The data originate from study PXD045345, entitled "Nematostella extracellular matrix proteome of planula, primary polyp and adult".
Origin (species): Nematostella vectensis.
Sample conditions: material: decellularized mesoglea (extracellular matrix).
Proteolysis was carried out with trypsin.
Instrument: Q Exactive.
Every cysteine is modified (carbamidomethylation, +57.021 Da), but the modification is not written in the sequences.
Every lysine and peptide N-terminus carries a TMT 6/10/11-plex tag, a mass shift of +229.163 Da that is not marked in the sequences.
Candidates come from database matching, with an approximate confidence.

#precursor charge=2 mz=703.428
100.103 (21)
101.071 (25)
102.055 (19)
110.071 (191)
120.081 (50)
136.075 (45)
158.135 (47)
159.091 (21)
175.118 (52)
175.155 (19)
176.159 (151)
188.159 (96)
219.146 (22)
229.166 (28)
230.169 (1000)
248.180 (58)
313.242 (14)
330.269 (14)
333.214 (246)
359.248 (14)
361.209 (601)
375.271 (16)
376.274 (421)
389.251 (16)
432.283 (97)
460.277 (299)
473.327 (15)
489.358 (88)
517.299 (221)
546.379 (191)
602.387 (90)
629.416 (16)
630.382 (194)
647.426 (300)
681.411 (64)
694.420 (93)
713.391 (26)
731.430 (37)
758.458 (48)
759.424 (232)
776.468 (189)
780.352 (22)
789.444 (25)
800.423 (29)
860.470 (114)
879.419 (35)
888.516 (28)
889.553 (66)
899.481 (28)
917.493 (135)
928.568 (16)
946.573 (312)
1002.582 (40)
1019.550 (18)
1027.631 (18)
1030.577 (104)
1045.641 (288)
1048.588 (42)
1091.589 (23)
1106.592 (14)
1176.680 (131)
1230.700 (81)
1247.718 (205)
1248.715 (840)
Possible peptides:
1. MVGLETGLK	near certain, 99%
Modifications: only the fixed ones
Elemental formula: C57[13C]8H114N12[15N]2O17S
Explained intensity: 69%
Protein match: Glutamate dehydrogenase (NEMVEDRAFT_v1g243194, A7S6F3)
Measured neutral mass: 1404.841 Da
Termini: one end was not made by the enzyme
Stretches of unproven order: none
Peak annotations:
mz,ion
376.274,y_1
489.358,y_2
546.379,y_3
647.426,y_4
776.468,y_5
889.553,y_6
946.573,y_7
1045.641,y_8
361.209,b_1
460.277,b_2
517.299,b_3
630.382,b_4
759.424,b_5
860.470,b_6
917.493,b_7
1030.577,b_8
359.248,y_1-17
629.416,y_4-18
758.458,y_5-18
928.568,y_7-18
1027.631,y_8-18
899.481,b_7-18
333.214,a_1
432.283,a_2
602.387,a_4
731.430,a_5
1002.582,a_8
694.420,prec-18^2
102.055,immonium E
230.169,tag ion